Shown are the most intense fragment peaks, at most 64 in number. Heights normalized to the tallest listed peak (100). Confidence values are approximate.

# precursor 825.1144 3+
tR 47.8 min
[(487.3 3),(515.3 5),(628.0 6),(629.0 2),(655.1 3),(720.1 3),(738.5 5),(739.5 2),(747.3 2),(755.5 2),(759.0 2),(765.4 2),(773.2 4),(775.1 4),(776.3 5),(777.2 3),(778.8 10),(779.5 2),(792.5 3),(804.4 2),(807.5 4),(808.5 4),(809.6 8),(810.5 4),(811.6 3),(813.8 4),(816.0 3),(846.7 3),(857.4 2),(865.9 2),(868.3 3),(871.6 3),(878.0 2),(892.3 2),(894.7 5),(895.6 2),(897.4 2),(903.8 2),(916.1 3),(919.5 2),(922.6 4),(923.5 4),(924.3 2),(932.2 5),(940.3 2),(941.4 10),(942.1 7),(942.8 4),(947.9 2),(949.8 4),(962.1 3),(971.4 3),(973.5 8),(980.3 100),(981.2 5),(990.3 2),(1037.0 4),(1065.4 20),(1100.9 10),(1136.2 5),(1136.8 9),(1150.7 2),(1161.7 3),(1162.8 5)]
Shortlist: {"AMAAGIPGIRVDGNDLLASYEVIK": "highly likely, 90%"}
Modifications: none
Elemental formula: C109H181N29O34S
Theoretical neutral mass: 2472.3046 Da
Share of listed intensity explained: 43%
Backbone bonds with an ion: 6 of 23
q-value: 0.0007
Protein: Pyruvate dehydrogenase E1 component subunit alpha (pdhA, Q4AAL8)
Position in protein: 228-251
Measured neutral mass: 2472.321 Da
Marked peaks:
[(487.3 3) none,(515.3 5) b6,(628.0 6) none,(629.0 2) none,(655.1 3) none,(720.1 3) none,(738.5 5) y6,(739.5 2) y6 isotope,(747.3 2) none,(755.5 2) none,(759.0 2) none,(765.4 2) none,(773.2 4) none,(775.1 4) none,(776.3 5) none,(777.2 3) none,(778.8 10) none,(779.5 2) none,(792.5 3) none,(804.4 2) none,(807.5 4) none,(808.5 4) none,(809.6 8) y7,(810.5 4) y7 isotope,(811.6 3) none,(813.8 4) none,(816.0 3) none,(846.7 3) none,(857.4 2) none,(865.9 2) none,(868.3 3) none,(871.6 3) none,(878.0 2) none,(892.3 2) none,(894.7 5) none,(895.6 2) none,(897.4 2) none,(903.8 2) none,(916.1 3) none,(919.5 2) none,(922.6 4) none,(923.5 4) none,(924.3 2) none,(932.2 5) none,(940.3 2) none,(941.4 10) none,(942.1 7) none,(942.8 4) none,(947.9 2) none,(949.8 4) none,(962.1 3) none,(971.4 3) none,(973.5 8) none,(980.3 100) y18(2+),(981.2 5) none,(990.3 2) none,(1037.0 4) none,(1065.4 20) y20(2+),(1100.9 10) y21(2+),(1136.2 5) none,(1136.8 9) none,(1150.7 2) y10,(1161.7 3) none,(1162.8 5) none]

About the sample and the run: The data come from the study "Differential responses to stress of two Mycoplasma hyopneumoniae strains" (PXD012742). The study covers Mesomycoplasma hyopneumoniae J and Mesomycoplasma hyopneumoniae 7448. The study compares proteome responses to heat and oxidative stress between a pathogenic (7448) and a non-pathogenic (J) strain of Mycoplasma hyopneumoniae. Cultures of each strain were grown under control or stress conditions, with biological replicates each analysed twice by LC-MS/MS. Proteins were proteolysed with trypsin. Tandem mass spectra were obtained on LTQ Orbitrap Elite by means of CID fragmentation. Fragment tolerance: 0.5 m/z.